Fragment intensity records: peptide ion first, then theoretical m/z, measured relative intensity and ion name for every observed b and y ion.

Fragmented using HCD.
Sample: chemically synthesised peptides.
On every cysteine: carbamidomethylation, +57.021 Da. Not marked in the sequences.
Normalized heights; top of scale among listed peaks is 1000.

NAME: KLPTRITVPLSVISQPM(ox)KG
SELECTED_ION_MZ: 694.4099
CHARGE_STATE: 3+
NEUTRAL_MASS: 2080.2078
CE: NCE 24
• 204.134 (41) (y2)
• 242.186 (186) (b2)
• 388.702 (36) (y7(2+))
• 448.222 (282) (y4)
• 455.298 (197) (b8(2+))
• 503.824 (61) (b9(2+))
• 560.366 (167) (b10(2+))
• 586.821 (294) (y11(2+))
• 603.882 (148) (b11(2+))
• 653.416 (268) (b12(2+))
• 663.313 (267) (y6)
• 709.958 (172) (b13(2+))
• 753.474 (72) (b14(2+))
• 776.397 (281) (y7)
• 817.504 (100) (b15(2+))
• 875.466 (91) (y8)
• 909.588 (250) (b8)
• 920.522 (1000) (y17(2+))
• 939.548 (78) (b17(2+))
• 962.498 (155) (y9)
• 977.064 (196) (y18(2+))
• 1172.634 (74) (y11)
END

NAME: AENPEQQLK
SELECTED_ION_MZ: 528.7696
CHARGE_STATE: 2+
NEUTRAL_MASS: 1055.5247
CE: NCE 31
• 147.113 (103) (y1)
• 201.087 (528) (b2)
• 260.197 (49) (y2)
• 315.130 (123) (b3)
• 371.708 (475) (y6(2+))
• 388.255 (63) (y3)
• 428.730 (109) (y7(2+))
• 516.314 (127) (y4)
• 645.357 (129) (y5)
• 742.409 (1000) (y6)
• 856.452 (414) (y7)
END

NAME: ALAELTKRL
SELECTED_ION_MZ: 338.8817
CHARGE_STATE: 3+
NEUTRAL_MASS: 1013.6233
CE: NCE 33
• 132.102 (9) (y1)
• 185.128 (197) (b2)
• 259.176 (92) (y4(2+))
• 288.203 (96) (y2)
• 315.719 (157) (y5(2+))
• 380.240 (87) (y6(2+))
• 415.758 (175) (y7(2+))
• 517.346 (1000) (y4)
• 630.430 (798) (y5)
• 759.472 (327) (y6)
• 830.509 (186) (y7)
END